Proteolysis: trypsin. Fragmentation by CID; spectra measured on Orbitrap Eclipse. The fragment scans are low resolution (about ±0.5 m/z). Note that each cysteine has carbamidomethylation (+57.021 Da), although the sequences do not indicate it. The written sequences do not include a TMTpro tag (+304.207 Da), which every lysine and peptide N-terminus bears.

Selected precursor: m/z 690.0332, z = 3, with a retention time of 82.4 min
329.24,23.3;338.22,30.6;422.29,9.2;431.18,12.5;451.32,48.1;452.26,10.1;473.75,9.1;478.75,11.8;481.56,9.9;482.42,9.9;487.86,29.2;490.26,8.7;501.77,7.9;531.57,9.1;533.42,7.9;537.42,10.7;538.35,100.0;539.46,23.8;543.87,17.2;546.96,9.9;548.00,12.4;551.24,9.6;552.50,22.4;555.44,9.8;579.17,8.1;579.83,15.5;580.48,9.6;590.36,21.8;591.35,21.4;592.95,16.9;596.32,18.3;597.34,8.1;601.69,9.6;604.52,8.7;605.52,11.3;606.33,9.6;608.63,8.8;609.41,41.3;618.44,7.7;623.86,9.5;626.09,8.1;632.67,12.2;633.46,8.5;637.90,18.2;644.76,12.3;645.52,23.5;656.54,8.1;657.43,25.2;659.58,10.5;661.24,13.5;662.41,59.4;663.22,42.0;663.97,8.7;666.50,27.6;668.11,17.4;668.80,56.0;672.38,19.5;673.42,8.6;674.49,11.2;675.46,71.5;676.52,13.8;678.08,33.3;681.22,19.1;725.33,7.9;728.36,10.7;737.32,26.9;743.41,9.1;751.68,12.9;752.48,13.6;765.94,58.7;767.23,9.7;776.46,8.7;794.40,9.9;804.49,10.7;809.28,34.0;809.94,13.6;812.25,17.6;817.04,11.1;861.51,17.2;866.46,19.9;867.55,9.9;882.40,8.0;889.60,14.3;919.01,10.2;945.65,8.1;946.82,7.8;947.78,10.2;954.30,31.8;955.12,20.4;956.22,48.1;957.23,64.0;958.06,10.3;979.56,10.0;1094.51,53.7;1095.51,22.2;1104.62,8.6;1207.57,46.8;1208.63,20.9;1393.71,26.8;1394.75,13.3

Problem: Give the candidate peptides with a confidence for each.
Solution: MWDELDLWHSK (high)

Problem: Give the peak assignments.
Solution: {"y3²⁺": 338.22, "y1": 451.32, "y1 M+1": 452.26, "y5²⁺": 487.86, "b5²⁺": 490.26, "y2": 538.35, "y2 M+1": 539.46, "b6²⁺": 548.00, "b7²⁺": 604.52, "y3-H2O or y8-H2O²⁺": 657.43, "y8²⁺": 666.50, "y3": 675.46, "y3 M+1": 676.52, "b3": 737.32, "b9²⁺": 765.94, "b10²⁺": 809.28, "y10²⁺": 817.04, "y4": 861.51, "b4": 866.46, "b4 M+1": 867.55, "b5": 979.56, "b6": 1094.51, "b6 M+1": 1095.51, "b7": 1207.57, "b7 M+1": 1208.63, "b8": 1393.71, "b8 M+1": 1394.75}

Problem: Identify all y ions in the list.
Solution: y1, y2, y3, y4, y5, y8 and y10.

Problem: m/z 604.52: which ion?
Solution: m/z 604.52 is due to b7²⁺, that is, the first 7 residues (MWDELDL), charge 2+.

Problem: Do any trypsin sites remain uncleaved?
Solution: Missed sites: 0.